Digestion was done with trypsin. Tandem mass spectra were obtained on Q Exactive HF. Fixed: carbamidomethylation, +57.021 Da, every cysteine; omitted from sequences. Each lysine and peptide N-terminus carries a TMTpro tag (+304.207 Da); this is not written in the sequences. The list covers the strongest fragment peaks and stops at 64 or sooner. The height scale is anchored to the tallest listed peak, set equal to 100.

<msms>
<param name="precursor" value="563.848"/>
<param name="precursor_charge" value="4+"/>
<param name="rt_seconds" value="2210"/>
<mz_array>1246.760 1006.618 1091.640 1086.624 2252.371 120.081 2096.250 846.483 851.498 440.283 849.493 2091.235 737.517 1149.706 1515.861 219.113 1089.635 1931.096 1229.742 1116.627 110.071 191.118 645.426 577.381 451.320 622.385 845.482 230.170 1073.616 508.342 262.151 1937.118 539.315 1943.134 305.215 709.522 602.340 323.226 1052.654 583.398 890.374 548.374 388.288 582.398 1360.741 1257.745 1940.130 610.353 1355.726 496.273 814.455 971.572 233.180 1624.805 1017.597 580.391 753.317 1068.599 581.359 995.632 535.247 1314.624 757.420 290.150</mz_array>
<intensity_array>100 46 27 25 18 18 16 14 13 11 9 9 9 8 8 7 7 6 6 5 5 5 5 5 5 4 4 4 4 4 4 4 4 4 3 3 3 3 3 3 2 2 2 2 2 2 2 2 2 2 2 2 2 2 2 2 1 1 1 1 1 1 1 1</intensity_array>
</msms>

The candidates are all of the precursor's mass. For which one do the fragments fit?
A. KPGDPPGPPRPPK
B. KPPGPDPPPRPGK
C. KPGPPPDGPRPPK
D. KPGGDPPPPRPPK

A, which is KPGDPPGPPRPPK. b and y ion matches: 11 for A, 5 for B, 5 for C and 7 for D.

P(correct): 99%
Interpreted peaks: 1246.760 = y9, 1006.618 = b4, 2252.371 = precursor, 737.517 = b1, 1149.706 = y8, 1515.861 = y12, 1229.742 = y9-NH3, 645.426 = y3, 451.320 = y1, 305.215 = intact tag, 709.522 = a1, 602.340 = internal PPGPPR, 1052.654 = y7, 548.374 = y2, 1257.745 = b7, 995.632 = y6